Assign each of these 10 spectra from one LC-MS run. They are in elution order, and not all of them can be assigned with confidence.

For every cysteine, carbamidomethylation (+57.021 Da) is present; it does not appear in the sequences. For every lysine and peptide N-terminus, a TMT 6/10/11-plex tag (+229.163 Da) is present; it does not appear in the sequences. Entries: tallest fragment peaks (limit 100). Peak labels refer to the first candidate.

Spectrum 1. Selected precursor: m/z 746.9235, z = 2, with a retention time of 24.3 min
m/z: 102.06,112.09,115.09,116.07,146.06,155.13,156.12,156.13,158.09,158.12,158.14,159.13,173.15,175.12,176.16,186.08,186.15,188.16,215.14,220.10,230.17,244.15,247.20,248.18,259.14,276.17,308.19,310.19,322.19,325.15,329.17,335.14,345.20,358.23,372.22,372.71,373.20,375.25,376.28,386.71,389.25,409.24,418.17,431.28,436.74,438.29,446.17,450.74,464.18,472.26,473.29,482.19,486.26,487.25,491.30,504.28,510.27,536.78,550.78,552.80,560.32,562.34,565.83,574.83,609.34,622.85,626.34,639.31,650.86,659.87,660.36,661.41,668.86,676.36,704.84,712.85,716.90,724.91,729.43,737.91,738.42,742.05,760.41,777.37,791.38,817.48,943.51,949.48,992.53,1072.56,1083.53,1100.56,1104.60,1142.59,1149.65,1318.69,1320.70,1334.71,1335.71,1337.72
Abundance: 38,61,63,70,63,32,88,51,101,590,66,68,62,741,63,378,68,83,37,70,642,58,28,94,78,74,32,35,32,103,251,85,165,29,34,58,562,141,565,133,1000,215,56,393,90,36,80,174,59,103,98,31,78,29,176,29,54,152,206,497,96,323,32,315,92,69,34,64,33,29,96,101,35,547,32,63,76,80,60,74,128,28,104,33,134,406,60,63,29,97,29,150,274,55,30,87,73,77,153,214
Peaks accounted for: 175.12 y1 +R; 276.17 y2 +T; 389.25 y3 +L; 504.28 y4 +D; 676.36 y6 +AT; 574.83 y8^2 +KD; 345.20 b1 +D; 817.48 b3 +KD; 1104.60 b6 +ATD; 552.80 b6^2; 609.34 b7^2 +L; 659.87 b8^2 +T; 158.09 y1-17; 259.14 y2-17; 372.22 y3-17; 487.25 y4-17; 565.83 y8-18^2; 650.86 b8-18^2; 737.91 precursor-18^2; 112.09 imm(R-17); 230.17 cleaved tag; 738.42 precursor-18^2+i
Ranked matches:
1) DKDATDLTR | 99%
Precursor mass error: +1.7 ppm
Taxon: Mus musculus

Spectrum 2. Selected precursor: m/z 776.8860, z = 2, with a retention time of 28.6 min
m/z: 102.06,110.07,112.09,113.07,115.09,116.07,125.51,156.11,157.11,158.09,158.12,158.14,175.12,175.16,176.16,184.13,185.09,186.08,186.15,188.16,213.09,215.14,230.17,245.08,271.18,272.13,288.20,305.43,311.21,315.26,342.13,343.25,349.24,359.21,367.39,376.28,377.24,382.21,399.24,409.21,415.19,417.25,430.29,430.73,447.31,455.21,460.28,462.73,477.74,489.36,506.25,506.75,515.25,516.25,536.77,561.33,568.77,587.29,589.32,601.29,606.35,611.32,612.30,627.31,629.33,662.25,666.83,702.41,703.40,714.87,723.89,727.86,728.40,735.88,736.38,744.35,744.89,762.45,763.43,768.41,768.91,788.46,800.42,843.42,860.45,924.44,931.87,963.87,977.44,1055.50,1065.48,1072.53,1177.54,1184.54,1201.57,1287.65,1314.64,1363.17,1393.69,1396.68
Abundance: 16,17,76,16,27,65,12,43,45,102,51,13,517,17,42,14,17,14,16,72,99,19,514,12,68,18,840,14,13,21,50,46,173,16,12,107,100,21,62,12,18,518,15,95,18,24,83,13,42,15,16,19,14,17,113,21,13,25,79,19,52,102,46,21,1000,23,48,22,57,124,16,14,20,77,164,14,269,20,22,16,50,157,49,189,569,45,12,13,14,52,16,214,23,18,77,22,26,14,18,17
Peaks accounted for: 175.12 y1 +R; 288.20 y2 +L; 417.25 y3 +E; 629.33 y5 +PD; 744.35 y6 +D; 515.25 y8^2 +ER; 377.24 b1 +F; 924.44 b5; 462.73 b5^2; 568.77 b7^2 +PD; 157.11 y1-18; 158.09 y1-17; 271.18 y2-17; 399.24 y3-18; 611.32 y5-18; 612.30 y5-17; 506.25 y8-18^2; 460.28 b2-64; 589.32 b3-64; 860.45 b5-64; 1072.53 b7-64; 1201.57 b8-64; 349.24 a1; 744.89 precursor-64^2; 185.09 DP-28 internal; 213.09 DP internal; 245.08 DE internal; 272.13 RD internal; 342.13 PDE internal; 455.21 PDEL internal; 102.06 imm(E); 112.09 imm(R-17); 230.17 cleaved tag; 506.75 y8-18^2+i
Ranked matches:
1) FM(ox)ERDPDELR | 98%
Precursor mass error: +1.3 ppm

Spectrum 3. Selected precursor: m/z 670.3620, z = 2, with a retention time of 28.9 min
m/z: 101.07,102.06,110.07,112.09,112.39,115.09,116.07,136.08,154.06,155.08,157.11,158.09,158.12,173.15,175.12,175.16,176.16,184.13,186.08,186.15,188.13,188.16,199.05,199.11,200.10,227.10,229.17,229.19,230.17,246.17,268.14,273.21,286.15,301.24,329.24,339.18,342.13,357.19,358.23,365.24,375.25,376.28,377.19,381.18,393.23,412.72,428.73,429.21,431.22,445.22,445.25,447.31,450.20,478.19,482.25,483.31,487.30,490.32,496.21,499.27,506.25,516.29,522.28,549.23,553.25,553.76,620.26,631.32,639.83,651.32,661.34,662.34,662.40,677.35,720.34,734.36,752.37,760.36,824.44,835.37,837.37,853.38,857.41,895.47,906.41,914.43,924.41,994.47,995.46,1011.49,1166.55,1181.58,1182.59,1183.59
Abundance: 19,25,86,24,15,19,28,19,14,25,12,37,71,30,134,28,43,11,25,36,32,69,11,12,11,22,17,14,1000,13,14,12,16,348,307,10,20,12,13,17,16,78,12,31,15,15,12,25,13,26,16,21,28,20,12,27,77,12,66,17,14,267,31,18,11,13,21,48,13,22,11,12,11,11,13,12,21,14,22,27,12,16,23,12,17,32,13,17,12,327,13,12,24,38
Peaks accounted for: 175.12 y1 +R; 445.25 y4 +AQA; 516.29 y5 +A; 631.32 y6 +D; 760.36 y7 +E; 857.41 y8 +P; 429.21 y8^2; 914.43 y9 +G; 1011.49 y10 +P; 506.25 y10^2; 329.24 b1 +V; 483.31 b3 +PG; 824.44 b6 +PED; 895.47 b7 +A; 157.11 y1-18; 158.09 y1-17; 357.19 y3-17; 499.27 y5-17; 301.24 a1; 342.13 PED internal; 381.18 PGPE internal; 496.21 PGPED internal; 101.07 imm(Q); 102.06 imm(E); 112.09 imm(R-17); 230.17 cleaved tag
Ranked matches:
1) VPGPEDAAQAR | 99%
Precursor mass error: -0.0 ppm
Taxon: Mus musculus

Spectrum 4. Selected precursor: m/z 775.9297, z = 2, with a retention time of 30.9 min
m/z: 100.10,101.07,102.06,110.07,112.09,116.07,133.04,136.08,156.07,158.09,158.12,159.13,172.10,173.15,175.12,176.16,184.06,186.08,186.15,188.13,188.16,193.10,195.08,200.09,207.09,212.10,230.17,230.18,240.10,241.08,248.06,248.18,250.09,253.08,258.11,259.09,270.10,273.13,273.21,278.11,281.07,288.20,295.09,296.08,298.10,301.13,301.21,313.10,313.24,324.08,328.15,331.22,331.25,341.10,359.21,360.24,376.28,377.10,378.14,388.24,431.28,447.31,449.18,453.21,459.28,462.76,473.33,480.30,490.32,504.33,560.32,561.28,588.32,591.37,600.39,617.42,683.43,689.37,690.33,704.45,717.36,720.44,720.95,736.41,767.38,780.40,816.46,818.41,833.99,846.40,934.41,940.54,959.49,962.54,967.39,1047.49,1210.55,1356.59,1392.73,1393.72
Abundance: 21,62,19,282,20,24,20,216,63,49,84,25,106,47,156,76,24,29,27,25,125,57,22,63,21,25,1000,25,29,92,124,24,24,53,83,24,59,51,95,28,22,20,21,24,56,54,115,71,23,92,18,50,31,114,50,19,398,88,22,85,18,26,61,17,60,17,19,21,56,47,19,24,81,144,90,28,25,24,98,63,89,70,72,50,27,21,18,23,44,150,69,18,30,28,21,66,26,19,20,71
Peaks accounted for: no ion series assigned
Ranked matches: unidentified

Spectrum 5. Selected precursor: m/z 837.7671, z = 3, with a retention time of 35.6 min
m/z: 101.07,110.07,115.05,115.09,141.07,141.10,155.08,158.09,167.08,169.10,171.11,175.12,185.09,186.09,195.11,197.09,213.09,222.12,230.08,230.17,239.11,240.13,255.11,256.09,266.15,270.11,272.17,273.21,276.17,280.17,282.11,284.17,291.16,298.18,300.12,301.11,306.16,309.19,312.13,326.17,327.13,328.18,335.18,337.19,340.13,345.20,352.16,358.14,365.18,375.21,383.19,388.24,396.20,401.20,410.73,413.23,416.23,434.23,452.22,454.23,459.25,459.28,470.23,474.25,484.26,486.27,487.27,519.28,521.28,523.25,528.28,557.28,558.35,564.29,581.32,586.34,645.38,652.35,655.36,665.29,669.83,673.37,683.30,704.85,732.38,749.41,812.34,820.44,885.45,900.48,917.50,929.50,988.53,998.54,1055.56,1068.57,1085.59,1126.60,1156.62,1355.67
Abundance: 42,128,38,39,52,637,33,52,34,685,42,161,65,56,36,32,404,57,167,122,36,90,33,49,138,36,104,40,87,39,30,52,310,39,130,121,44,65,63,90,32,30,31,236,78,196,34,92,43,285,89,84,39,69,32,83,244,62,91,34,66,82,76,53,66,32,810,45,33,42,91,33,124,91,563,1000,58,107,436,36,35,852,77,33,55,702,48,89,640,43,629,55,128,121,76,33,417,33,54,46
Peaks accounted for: 175.12 y1 +R; 276.17 y2 +T; 413.23 y3 +H; 484.26 y4 +A; 581.32 y5 +P; 291.16 y5^2; 652.35 y6 +A; 749.41 y7 +P; 375.21 y7^2; 820.44 y8 +A; 410.73 y8^2; 917.50 y9 +P; 459.25 y9^2; 988.53 y10 +A; 1085.59 y11 +P; 1156.62 y12 +A; 345.20 b1 +D; 416.23 b2 +A; 487.27 b3 +A; 586.34 b4 +V; 673.37 b5 +S; 885.45 b7 +PD; 998.54 b8 +L; 1055.56 b9 +G; 1126.60 b10 +A; 1355.67 b13 +GGD; 158.09 y1-17; 396.20 y3-17; 564.29 y5-17; 732.38 y7-17; 900.48 y9-17; 1068.57 y11-17; 655.36 b5-18; 388.24 a2; 459.28 a3; 558.35 a4; 645.38 a5; 115.05 GG internal; 141.10 AP-28 internal; 167.08 SP-18 internal; 169.10 AP internal; 171.11 AV internal; 185.09 SP internal; 186.09 GAG internal; 213.09 PD internal; 230.08 GGD internal; 239.11 HT internal; 240.13 APA internal; 266.15 PAP internal; 282.11 SPD-18 internal; 300.12 SPD internal; 301.11 AGGD internal; 306.16 PAH internal; 326.17 PDL internal; 337.19 APAP internal; 383.19 PDLG internal; 454.23 PDLGA internal; 474.25 PAPAH internal; 110.07 imm(H); 230.17 cleaved tag
Ranked matches:
1) DAAVSPDLGAGGDAPAPAPAPAHTR | 99%
Precursor mass error: +3.1 ppm
Taxon: Mus musculus

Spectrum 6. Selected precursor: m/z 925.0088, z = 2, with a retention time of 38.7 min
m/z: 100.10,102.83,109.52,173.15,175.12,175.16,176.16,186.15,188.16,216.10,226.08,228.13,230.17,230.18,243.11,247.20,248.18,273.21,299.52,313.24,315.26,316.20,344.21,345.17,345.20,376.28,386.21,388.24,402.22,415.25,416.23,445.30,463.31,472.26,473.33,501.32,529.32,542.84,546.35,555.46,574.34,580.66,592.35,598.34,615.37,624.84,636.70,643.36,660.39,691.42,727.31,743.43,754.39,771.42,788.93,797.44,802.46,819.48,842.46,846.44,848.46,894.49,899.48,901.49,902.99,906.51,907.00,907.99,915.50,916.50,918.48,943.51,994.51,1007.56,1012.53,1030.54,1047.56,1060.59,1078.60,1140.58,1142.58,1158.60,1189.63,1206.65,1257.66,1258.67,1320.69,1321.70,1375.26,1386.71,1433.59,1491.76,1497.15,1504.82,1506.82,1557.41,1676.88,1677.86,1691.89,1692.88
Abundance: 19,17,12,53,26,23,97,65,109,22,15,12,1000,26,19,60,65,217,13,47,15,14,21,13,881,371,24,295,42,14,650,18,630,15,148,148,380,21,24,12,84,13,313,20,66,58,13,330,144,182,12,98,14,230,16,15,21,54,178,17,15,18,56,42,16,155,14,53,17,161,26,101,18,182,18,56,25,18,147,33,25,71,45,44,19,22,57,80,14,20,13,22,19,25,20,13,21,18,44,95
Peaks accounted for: 376.28 y1 +K; 463.31 y2 +S; 592.35 y3 +E; 691.42 y4 +V; 819.48 y5 +Q; 906.51 y6 +S; 1007.56 y7 +T; 1078.60 y8 +A; 1206.65 y9 +Q; 1320.69 y10 +N; 1504.82 y12 +AL; 345.20 b1 +D; 416.23 b2 +A; 529.32 b3 +L; 643.36 b4 +N; 771.42 b5 +Q; 842.46 b6 +A; 943.51 b7 +T; 1030.54 b8 +S; 1158.60 b9 +Q; 1257.66 b10 +V; 1386.71 b11 +E; 445.30 y2-18; 574.34 y3-18; 1060.59 y8-18; 1189.63 y9-17; 754.39 b5-17; 1012.53 b8-18; 1140.58 b9-18; 388.24 a2; 501.32 a3; 615.37 a4; 743.43 a5; 916.50 precursor-17^2; 216.10 SQ internal; 228.13 LN internal; 243.11 NQ internal; 230.17 cleaved tag; 1258.67 b10+i; 1321.70 y10+i
Ranked matches:
1) DALNQATSQVESK | 99%
Precursor mass error: +1.9 ppm
Taxon: Mus musculus

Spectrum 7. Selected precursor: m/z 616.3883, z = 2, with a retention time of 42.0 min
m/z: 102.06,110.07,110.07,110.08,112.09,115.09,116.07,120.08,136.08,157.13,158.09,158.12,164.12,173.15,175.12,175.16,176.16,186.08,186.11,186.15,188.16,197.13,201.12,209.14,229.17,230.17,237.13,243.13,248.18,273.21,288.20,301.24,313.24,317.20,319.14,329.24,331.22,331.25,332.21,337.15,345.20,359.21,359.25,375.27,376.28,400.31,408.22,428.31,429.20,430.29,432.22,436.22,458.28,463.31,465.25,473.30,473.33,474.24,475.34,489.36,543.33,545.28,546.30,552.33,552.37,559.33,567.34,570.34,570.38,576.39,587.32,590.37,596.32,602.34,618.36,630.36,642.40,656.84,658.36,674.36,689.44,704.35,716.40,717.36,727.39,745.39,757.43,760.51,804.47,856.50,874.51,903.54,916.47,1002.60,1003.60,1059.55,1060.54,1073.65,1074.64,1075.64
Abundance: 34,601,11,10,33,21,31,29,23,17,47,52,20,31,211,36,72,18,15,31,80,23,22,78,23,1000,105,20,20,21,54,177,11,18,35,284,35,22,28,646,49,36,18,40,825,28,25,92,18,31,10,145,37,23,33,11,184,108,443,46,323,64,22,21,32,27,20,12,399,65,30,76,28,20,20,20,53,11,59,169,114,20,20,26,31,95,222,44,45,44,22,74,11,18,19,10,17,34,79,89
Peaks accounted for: 376.28 y1 +K; 475.34 y2 +V; 590.37 y3 +D; 689.44 y4 +V; 804.47 y5 +D; 903.54 y6 +V; 329.24 b1 +V; 428.31 b2 +V; 543.33 b3 +D; 642.40 b4 +V; 757.43 b5 +D; 856.50 b6 +V; 359.25 y1-17; 301.24 a1; 400.31 a2; 429.20 VDVD internal; 230.17 cleaved tag
Ranked matches:
1) VVDVDVK | 99%
Precursor mass error: +2.5 ppm
Taxon: Mus musculus

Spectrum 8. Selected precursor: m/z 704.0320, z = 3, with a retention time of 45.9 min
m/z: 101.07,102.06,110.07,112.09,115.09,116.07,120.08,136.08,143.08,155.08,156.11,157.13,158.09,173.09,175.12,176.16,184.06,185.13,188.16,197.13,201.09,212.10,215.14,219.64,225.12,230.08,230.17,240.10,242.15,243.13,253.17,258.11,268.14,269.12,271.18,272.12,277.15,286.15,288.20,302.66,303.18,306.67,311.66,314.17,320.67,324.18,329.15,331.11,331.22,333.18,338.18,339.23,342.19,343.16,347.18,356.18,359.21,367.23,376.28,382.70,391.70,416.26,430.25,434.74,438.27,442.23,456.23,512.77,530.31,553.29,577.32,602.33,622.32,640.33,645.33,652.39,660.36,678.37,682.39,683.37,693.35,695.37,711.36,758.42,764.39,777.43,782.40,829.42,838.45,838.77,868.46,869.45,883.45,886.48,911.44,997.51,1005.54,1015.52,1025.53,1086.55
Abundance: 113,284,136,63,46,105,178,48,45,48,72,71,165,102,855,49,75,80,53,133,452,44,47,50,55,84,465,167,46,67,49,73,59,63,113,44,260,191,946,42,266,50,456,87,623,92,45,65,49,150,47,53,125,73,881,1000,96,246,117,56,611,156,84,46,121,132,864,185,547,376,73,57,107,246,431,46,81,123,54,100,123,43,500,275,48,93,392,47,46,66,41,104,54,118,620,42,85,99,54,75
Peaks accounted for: 175.12 y1 +R; 303.18 y2 +Q; 416.26 y3 +L; 530.31 y4 +N; 645.33 y5 +D; 758.42 y6 +I; 886.48 y7 +Q; 1015.52 y8 +E; 1086.55 y9 +A; 367.23 b1 +H; 438.27 b2 +A; 219.64 b2^2; 553.29 b3 +D; 277.15 b3^2; 640.33 b4 +S; 320.67 b4^2; 711.36 b5 +A; 356.18 b5^2; 782.40 b6 +A; 391.70 b6^2; 911.44 b7 +E; 456.23 b7^2; 512.77 b8^2 +L; 158.09 y1-17; 286.15 y2-17; 868.46 y7-18; 869.45 y7-17; 434.74 y7-18^2; 997.51 y8-18; 622.32 b4-18; 311.66 b4-18^2; 693.35 b5-18; 347.18 b5-18^2; 764.39 b6-18; 382.70 b6-18^2; 339.23 a1; 683.37 a5; 883.45 a7; 115.09 AA-28 internal; 143.08 AA internal; 157.13 LA-28 internal; 173.09 AE-28 internal; 185.13 LA internal; 201.09 AE internal; 215.14 EL-28 internal; 225.12 EL-18 internal; 230.08 DN internal; 240.10 EQ-18 internal; 242.15 QI internal; 243.13 EL internal; 258.11 EQ internal; 272.12 AAE internal; 314.17 AEL internal; 329.15 AEQ internal; 343.16 IDN internal; 442.23 LAEQ internal; 101.07 imm(Q); 102.06 imm(E); 110.07 imm(H); 112.09 imm(R-17); 230.17 cleaved tag
Ranked matches:
1) HADSAAELAEQIDNLQR | 99%
Precursor mass error: +4.2 ppm
Taxon: Mus musculus

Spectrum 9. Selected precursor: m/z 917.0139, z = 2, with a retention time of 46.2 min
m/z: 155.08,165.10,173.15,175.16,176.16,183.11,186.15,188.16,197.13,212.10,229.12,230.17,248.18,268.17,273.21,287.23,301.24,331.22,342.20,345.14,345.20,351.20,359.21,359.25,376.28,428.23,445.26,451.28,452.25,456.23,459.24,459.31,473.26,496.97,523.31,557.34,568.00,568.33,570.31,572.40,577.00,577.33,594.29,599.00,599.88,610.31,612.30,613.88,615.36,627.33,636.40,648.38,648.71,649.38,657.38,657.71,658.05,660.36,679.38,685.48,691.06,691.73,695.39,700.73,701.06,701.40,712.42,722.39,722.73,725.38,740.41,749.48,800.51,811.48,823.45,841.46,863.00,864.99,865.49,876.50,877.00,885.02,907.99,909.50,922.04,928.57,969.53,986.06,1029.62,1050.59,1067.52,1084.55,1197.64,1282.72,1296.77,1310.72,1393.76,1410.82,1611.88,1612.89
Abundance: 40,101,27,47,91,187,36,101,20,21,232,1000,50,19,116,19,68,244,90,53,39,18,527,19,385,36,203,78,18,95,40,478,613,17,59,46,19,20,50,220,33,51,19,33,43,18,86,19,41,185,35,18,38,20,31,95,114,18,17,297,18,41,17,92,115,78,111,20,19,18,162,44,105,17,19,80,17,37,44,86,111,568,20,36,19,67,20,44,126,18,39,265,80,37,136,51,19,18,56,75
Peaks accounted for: 376.28 y1 +K; 523.31 y2 +M(ox); 636.40 y3 +I; 749.48 y4 +I; 359.21 b1 +E; 473.26 b2 +N; 570.31 b3 +P; 627.33 b4 +G; 740.41 b5 +L; 841.46 b6 +T; 969.53 b7 +Q; 1084.55 b8 +D; 1197.64 b9 +I; 1310.72 b10 +I; 359.25 y1-17; 459.31 y2-64; 572.40 y3-64; 685.48 y4-64; 800.51 y5-64; 928.57 y6-64; 1029.62 y7-64; 1296.77 y10-64; 1410.82 y11-64; 456.23 b2-17; 610.31 b4-17; 823.45 b6-18; 1067.52 b8-17; 1393.76 b11-64; 331.22 a1; 445.26 a2; 712.42 a5; 1282.72 a10; 885.02 precursor-64^2; 268.17 PGL internal; 342.20 DII internal; 345.14 TQD internal; 612.30 PGLTQD internal; 230.17 cleaved tag
Ranked matches:
1) ENPGLTQDIIM(ox)K | 99%
Precursor mass error: +0.7 ppm
Taxon: Mus musculus

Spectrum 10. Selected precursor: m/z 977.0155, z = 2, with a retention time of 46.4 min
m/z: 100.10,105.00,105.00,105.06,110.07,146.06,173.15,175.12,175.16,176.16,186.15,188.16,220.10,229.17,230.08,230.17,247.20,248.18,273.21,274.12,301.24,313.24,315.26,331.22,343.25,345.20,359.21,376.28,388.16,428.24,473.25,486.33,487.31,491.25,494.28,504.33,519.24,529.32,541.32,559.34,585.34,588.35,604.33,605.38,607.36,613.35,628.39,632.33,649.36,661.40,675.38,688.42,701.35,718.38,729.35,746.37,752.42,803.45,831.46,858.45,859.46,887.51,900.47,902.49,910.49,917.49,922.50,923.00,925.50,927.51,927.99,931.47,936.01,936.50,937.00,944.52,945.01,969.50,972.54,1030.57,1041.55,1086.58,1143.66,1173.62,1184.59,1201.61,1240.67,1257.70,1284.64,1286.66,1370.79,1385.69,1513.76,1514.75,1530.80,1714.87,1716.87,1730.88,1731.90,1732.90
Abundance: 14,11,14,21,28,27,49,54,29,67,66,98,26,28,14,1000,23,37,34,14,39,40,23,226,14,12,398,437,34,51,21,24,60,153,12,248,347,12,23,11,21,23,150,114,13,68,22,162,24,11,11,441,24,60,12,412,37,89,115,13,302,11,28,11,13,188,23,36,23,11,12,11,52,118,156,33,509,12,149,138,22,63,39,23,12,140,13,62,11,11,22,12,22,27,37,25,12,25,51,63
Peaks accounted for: 376.28 y1 +K; 504.33 y2 +Q; 605.38 y3 +T; 752.42 y4 +M(ox); 491.25 y6^2 +ND; 604.33 y8^2 +LL; 359.21 b1 +E; 519.24 b2 +C; 632.33 b3 +L; 746.37 b4 +N; 859.46 b5 +L; 972.54 b6 +L; 1086.58 b7 +N; 1201.61 b8 +D; 486.33 y2-18; 487.31 y2-17; 588.35 y3-17; 688.42 y4-64; 803.45 y5-64; 917.49 y6-64; 1030.57 y7-64; 1143.66 y8-64; 1257.70 y9-64; 1370.79 y10-64; 729.35 b4-17; 1184.59 b8-17; 1284.64 b9-64; 1385.69 b10-64; 1513.76 b11-64; 331.22 a1; 718.38 a4; 831.46 a5; 1173.62 a8; 945.01 precursor-64^2; 230.08 ND internal; 274.12 CL internal; 388.16 CLN internal; 230.17 cleaved tag
Ranked matches:
1) ECLNLLNDM(ox)TQK | 99%
Precursor mass error: +2.6 ppm
Taxon: Mus musculus

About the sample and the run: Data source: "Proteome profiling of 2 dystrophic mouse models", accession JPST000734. This one is from Mus musculus. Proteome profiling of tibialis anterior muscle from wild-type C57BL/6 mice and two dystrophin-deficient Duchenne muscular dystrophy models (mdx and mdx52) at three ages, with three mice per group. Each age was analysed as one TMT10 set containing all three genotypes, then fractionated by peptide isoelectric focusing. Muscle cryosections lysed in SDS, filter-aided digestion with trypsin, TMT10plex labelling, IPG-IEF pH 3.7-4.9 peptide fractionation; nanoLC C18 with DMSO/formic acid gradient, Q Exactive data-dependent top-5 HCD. Sample details: strain: C57BL/6 background; material: tibialis anterior muscle; health: mixed: healthy and Duchenne muscular dystrophy models; time: 16 weeks of age; multiplexed genotypes: wild type, mdx, mdx52 (3 mice each); fraction: IEF fraction 34. The digest was prepared with trypsin. Mass spectrometer Q Exactive, fragmentation HCD.